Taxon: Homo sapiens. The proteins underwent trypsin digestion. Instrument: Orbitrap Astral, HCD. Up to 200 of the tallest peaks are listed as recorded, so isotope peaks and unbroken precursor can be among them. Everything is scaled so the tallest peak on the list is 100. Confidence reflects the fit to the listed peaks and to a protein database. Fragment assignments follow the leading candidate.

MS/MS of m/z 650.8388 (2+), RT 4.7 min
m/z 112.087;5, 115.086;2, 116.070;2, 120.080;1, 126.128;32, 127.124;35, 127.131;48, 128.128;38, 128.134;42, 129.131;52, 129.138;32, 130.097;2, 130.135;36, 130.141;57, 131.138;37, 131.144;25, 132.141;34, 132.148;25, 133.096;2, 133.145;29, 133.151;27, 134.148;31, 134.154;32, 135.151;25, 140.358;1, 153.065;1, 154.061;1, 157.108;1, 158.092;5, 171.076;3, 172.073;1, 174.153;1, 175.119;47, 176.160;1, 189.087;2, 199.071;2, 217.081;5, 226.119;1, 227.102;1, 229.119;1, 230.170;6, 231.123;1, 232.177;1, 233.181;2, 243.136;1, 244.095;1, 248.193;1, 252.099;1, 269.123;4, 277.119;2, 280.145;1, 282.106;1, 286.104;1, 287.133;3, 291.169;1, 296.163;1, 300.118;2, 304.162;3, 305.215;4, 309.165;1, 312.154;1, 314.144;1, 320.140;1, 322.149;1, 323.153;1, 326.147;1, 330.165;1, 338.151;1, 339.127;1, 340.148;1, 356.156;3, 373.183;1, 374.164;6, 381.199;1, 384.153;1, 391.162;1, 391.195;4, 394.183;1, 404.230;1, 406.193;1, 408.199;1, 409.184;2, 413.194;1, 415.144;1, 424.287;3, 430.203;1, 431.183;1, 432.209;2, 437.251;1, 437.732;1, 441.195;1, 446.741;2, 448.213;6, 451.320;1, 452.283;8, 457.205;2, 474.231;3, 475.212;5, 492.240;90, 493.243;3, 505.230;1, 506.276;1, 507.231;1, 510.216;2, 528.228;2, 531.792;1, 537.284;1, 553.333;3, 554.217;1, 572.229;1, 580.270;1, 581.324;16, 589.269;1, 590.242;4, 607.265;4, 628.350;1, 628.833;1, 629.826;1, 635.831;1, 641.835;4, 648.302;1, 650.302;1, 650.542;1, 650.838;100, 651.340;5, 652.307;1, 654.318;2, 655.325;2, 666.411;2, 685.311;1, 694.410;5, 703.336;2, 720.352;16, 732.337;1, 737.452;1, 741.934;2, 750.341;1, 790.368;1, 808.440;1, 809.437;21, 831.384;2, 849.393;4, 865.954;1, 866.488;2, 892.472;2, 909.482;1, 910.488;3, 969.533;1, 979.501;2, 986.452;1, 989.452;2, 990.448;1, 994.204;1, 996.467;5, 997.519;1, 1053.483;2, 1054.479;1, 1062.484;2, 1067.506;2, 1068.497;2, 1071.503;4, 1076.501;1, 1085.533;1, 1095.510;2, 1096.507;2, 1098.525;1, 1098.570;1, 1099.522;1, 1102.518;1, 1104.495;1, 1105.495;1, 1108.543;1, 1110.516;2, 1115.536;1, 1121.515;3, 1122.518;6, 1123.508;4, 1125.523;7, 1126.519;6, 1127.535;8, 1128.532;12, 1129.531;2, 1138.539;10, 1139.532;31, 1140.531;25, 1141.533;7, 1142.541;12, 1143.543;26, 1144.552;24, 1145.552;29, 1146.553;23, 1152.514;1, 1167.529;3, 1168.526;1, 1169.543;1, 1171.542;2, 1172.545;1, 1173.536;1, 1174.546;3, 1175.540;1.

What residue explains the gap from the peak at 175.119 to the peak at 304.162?
The step is 129.043; glutamate (E) has residue mass 129.043 and matches it.

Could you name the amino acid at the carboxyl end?
Arginine (R)

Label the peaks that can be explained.
y1 175.12
y2 304.16
y3 391.20
y4 492.24
y5 607.27
y6 720.35
y7 849.39
b1 452.28
b2 581.32
b3 694.41
b4 809.44
b5 910.49
b6 997.52
y1-H2O 157.11
y1-NH3 158.09
y2-NH3 287.13
y3-H2O 373.18
y3-NH3 374.16
y4-H2O 474.23
y4-NH3 475.21
y5-NH3 590.24
y7-H2O 831.38
b5-H2O 892.47
b6-H2O 979.50
b7-H2O 1108.54
a1 424.29
a2 553.33
a3 666.41
precursor-H2O^2 641.84
precursor^2 650.84
int(TS-H2O) 171.08
int(TS) 189.09
int(DT-H2O) 199.07
int(DT) 217.08
int(LD) 229.12
int(EL) 243.14
int(LDT-H2O) 312.15
int(LDT) 330.17
Imm-R-NH3 112.09
Imm-F 120.08
whole tag 305.22
reporter ion 126.13
reporter ion 127.12
reporter ion 127.13
reporter ion 128.13
reporter ion 128.13
reporter ion 129.13
reporter ion 129.14
reporter ion 130.14
reporter ion 130.14
reporter ion 131.14
reporter ion 131.14
reporter ion 132.14
reporter ion 132.15
reporter ion 133.15
reporter ion 133.15
reporter ion 134.15
reporter ion 134.15
reporter ion 135.15
y4 M+1 493.24
precursor^2 M+1 651.34

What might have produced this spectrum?
[TMTpro]-FELDTSER, almost certain

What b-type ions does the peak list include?
b1, b2, b3, b4, b5 and b6.

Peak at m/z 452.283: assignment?
At m/z 452.283 the ion is b1, which denotes the first residue (F), charge 1+.

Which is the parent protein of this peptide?
Dolichyl-diphosphooligosaccharide--protein glycosyltransferase subunit 2 (RPN2, P04844), residues 461 to 468.